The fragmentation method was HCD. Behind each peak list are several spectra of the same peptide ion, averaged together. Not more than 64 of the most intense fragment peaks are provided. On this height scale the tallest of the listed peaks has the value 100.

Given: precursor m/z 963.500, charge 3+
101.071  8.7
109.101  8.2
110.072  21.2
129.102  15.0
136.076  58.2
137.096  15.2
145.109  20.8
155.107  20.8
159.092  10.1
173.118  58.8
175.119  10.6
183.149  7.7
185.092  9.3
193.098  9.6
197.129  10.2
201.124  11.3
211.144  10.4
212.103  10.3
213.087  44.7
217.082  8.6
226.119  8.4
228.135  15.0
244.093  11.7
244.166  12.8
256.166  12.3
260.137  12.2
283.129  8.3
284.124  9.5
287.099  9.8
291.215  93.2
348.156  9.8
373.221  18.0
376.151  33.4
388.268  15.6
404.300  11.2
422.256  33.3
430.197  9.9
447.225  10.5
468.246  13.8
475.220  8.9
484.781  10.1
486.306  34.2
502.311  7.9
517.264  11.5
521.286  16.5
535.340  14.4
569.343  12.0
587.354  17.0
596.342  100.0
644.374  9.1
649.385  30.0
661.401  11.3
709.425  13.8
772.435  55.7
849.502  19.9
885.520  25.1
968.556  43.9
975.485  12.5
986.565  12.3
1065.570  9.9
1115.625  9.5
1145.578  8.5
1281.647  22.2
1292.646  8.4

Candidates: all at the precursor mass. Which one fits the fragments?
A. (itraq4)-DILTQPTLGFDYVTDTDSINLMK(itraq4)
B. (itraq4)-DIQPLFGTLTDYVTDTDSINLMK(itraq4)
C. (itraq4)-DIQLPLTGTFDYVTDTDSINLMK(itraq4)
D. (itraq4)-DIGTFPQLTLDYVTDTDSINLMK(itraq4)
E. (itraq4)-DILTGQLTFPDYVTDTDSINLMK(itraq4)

E - (itraq4)-DILTGQLTFPDYVTDTDSINLMK(itraq4). b and y ion matches: 11 for A, 9 for B, 9 for C, 9 for D and 15 for E.

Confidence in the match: confident
Peaks accounted for: y1 291.215; imm. Y 136.076; b6 772.435; int. PD 213.087; b8-H2O 968.556; b3 486.306; int. PDY 376.151; y2 422.256; y4 649.385; b7 885.520; y10 1281.647; cleaved tag 145.109; y6 849.502; b2 373.221; b4 587.354; int. IN 228.135; y3 535.340; b8 986.565; b1 260.137; b4-H2O 569.343; int. VT 201.124; y8 1065.570; int. DSIN 430.197; b9-H2O 1115.625; int. PD-CO 185.092; b5 644.374; int. PDYV 475.220; imm. Q 101.071; int. TD 217.082